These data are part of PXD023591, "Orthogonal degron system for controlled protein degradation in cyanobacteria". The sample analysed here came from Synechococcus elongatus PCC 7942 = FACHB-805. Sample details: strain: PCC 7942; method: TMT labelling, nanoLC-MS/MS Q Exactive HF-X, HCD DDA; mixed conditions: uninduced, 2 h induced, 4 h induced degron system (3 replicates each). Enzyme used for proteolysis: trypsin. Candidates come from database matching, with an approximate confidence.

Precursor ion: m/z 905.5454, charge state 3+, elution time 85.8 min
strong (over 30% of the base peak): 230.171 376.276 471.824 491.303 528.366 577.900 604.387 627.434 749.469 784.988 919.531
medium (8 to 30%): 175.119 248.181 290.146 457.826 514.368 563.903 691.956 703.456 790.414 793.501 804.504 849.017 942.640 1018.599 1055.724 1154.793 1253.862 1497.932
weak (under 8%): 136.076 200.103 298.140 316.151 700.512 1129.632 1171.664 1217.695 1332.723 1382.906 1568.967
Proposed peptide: [TMT6plex]-LK[TMT6plex]LEIVVEDAQVDTVIDK[TMT6plex]
Certainty: very strong, 99%
Monoisotopic mass: 2713.6086 Da; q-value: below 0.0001; Precursor neutral mass: 2713.614 Da; Order not shown by the fragments: L1-K2, L3-E4
Peak identities: internal-AQ at 200.103; cleaved tag at 230.171; internal-VDT-H2O at 298.140; internal-VDT at 316.151; y1 at 376.276; b4^2 at 471.824; y2 at 491.303; b5^2 at 528.366; b6^2 at 577.900; y3 at 604.387; b7^2 at 627.434; b8^2 at 691.956; b2 at 700.512; y4 at 703.456; b9^2 at 749.469; b10^2 at 784.988; y5 at 804.504; b11^2 at 849.017; y6 at 919.531; b4 at 942.640; y7 at 1018.599; b5 at 1055.724; y8-NH3 at 1129.632; b6 at 1154.793; y9 at 1217.695; b7 at 1253.862; y10 at 1332.723; b8 at 1382.906; b9 at 1497.932; b10 at 1568.967